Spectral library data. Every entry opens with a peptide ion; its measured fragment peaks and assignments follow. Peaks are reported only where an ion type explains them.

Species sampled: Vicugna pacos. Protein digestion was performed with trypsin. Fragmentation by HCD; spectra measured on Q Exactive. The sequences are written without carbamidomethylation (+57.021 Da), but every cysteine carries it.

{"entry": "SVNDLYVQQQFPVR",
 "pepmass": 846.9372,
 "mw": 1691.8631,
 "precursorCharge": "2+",
 "mz_values": [120.081, 136.075, 158.092, 159.112, 175.118, 187.107, 343.160, 354.213, 371.239, 398.164, 416.175, 484.250, 518.308, 646.370, 774.426, 902.482, 1001.549, 1164.614, 1277.706],
 "intensity_values": [79, 96, 16, 100, 96, 71, 34, 21, 49, 15, 27, 17, 21, 15, 24, 52, 66, 63, 17],
 "ion": ["imm. F", "imm. Y", "y1-NH3", "a2", "y1", "b2", "internal NDL", "y3-NH3", "y3", "b4-H2O", "b4", "internal VQQQ", "y4", "y5", "y6", "y7", "y8", "y9", "y10"]}
Probability correct: 0.99

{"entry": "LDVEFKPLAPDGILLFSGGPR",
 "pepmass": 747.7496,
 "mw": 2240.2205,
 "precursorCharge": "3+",
 "mz_values": [155.081, 158.092, 171.112, 175.119, 183.149, 199.180, 201.123, 211.144, 213.086, 227.175, 229.117, 255.145, 270.108, 282.181, 312.164, 341.144, 369.185, 383.191, 386.211, 410.276, 456.218, 457.229, 473.246, 486.302, 620.314, 733.395, 846.480, 1013.557, 1016.578, 1228.677],
 "intensity_values": [8, 24, 8, 74, 21, 12, 35, 21, 26, 9, 48, 32, 43, 27, 9, 8, 9, 8, 10, 21, 9, 10, 45, 10, 100, 84, 92, 24, 21, 19],
 "ion": ["internal GP", "y1-NH3", "internal GI", "y1", "internal PL-CO", "internal IL-CO", "a2", "internal PL", "internal PD", "internal IL", "b2", "y2-NH3", "internal PDG", "internal PLA", "y3-NH3", "internal APDG", "y4-NH3", "internal PDGI", "y4", "internal KPLA", "y5-NH3", "b4", "y5", "internal FKPL", "y6", "y7", "y8", "b9", "y10", "y12"]}
Probability correct: 0.99

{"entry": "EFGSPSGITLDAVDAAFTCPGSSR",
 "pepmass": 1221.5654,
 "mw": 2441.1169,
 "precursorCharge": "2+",
 "mz_values": [171.113, 175.119, 185.092, 215.138, 224.103, 242.114, 249.123, 259.107, 262.151, 355.198, 403.160, 456.243, 486.231, 503.258, 644.264, 663.289, 764.340, 911.406, 982.442, 1053.483, 1168.507, 1267.575, 1338.599, 1453.639, 1667.765],
 "intensity_values": [12, 51, 36, 9, 33, 65, 16, 38, 8, 42, 19, 11, 38, 90, 12, 32, 57, 48, 50, 100, 59, 38, 54, 50, 62],
 "ion": ["internal GI", "y1", "internal SP", "internal IT", "internal GSP-H2O", "internal GSP", "a2", "b2-H2O", "y2", "internal PSGI", "b4-H2O", "internal PSGIT", "y5-NH3", "y5", "b7-H2O", "y6", "y7", "y8", "y9", "y10", "y11", "y12", "y13", "y14", "y16"]}
Probability correct: 0.99

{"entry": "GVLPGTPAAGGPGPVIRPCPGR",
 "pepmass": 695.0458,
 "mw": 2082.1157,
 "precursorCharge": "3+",
 "mz_values": [157.097, 158.092, 175.119, 212.103, 238.118, 240.134, 252.135, 256.129, 297.155, 329.192, 586.273, 594.818, 603.337, 631.842, 660.354, 725.353, 731.389, 771.402, 779.916, 838.433, 858.952, 859.454, 907.478, 1034.554, 1091.581, 1188.637],
 "intensity_values": [13, 8, 70, 15, 20, 14, 13, 39, 8, 10, 29, 11, 18, 14, 45, 10, 40, 9, 100, 15, 15, 23, 43, 10, 9, 10],
 "ion": ["b2", "y1-NH3", "y1", "internal GGP", "internal PGT-H2O", "internal PAA", "internal PGP", "internal PGT", "internal PAAG", "y3", "y5", "y11-NH3^2", "y11^2", "y12^2", "y13^2", "y6-NH3", "y15^2", "y16-NH3^2", "y16^2", "y7-NH3", "y18^2", "y18^2 iso1", "y19^2", "y9-NH3", "y10-NH3", "y11-NH3"]}
Probability correct: 0.99